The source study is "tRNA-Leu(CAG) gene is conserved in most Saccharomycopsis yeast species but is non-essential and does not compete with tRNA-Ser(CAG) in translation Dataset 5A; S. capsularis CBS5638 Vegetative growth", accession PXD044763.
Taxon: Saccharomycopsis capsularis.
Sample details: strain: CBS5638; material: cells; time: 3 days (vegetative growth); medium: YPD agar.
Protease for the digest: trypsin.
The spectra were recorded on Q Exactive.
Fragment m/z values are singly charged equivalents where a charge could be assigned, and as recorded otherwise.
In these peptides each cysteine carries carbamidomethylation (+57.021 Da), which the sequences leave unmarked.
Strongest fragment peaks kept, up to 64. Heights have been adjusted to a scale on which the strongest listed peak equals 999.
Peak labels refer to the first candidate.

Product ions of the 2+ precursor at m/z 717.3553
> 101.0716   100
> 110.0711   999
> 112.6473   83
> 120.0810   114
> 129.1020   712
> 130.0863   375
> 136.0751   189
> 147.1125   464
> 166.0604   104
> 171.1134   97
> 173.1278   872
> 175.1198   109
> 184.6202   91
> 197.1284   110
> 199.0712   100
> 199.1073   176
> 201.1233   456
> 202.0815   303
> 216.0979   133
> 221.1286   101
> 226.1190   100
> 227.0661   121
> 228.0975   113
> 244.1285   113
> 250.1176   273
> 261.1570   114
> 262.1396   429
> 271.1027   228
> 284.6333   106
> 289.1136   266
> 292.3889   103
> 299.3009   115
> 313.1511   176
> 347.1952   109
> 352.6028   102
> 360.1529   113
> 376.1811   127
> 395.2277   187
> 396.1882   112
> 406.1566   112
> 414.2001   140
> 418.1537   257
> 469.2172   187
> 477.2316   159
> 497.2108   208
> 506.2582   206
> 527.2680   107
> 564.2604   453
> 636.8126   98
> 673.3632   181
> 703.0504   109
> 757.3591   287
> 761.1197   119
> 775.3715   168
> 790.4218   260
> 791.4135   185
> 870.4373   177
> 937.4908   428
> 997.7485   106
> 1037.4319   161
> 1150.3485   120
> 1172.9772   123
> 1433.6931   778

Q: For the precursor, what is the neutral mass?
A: 1432.696 Da [(m/z − 1.00728) × 2].

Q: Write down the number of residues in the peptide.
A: 13 amino acid residues.

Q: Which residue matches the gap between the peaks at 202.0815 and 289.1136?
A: Observed difference: 87.0321. Matching residue: serine (S). Residue mass: 87.0320.

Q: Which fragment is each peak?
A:
| m/z | ion |
|---|---|
| 147.1125 | y1 |
| 262.1396 | y2 |
| 376.1811 | y3 |
| 477.2316 | y4 |
| 564.2604 | y5 |
| 790.4218 | y7 |
| 937.4908 | y8 |
| 202.0815 | b2 |
| 289.1136 | b3 |
| 360.1529 | b4 |
| 497.2108 | b5 |
| 757.3591 | b7 |
| 870.4373 | b8 |
| 129.1020 | y1-H2O |
| 130.0863 | y1-NH3 |
| 244.1285 | y2-H2O |
| 271.1027 | b3-H2O |
| 469.2172 | a5 |
| 1433.6931 | p |
| 418.1537 | STND internal |
| 110.0711 | imm. H |
| 120.0810 | imm. F |

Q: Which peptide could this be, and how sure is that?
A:
1. SNSAHFLLSTNDK, 99%

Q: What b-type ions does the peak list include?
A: b2, b3, b4, b5, b7 and b8.

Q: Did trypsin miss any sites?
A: Missed cleavages: none.